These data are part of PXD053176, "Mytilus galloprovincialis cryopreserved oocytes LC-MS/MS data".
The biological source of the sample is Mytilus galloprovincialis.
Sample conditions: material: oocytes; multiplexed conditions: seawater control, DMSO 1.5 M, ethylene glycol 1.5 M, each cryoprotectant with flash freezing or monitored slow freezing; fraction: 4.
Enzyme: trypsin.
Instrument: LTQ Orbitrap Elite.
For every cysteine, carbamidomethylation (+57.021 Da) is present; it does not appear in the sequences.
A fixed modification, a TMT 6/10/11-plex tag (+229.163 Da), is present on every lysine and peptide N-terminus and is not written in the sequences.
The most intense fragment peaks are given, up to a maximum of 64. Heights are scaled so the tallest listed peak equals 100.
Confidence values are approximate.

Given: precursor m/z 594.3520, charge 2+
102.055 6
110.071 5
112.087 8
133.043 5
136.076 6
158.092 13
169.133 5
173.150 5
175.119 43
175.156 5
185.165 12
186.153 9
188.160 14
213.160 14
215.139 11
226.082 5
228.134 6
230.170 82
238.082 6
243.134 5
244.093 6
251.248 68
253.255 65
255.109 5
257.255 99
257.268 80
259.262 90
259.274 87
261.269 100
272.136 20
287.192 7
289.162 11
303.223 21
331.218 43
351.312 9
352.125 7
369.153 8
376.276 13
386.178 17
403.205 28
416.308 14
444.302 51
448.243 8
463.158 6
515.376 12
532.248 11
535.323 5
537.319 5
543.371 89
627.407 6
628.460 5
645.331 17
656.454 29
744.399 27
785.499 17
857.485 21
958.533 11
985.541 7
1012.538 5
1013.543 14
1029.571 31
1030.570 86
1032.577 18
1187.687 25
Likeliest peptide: TIVIENNR, confident, 99%
Modified residues: only the fixed ones | Monoisotopic mass: 1186.6873 Da | Mass error: +1.8 ppm | Share of listed intensity explained: 37% | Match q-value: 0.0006 | Precursor neutral mass: 1186.689 Da | Residues whose order the peaks leave open: none
Identified fragments:
y1 175.12
y2 289.16
y3 403.21
y4 532.25
y5 645.33
y6 744.40
y7 857.49
b1 331.22
b2 444.30
b3 543.37
b4 656.45
b5 785.50
y1-NH3 158.09
y2-NH3 272.14
y3-NH3 386.18
a1 303.22
a2 416.31
a3 515.38
a4 628.46
immonium E 102.06
immonium R-NH3 112.09
whole tag 230.17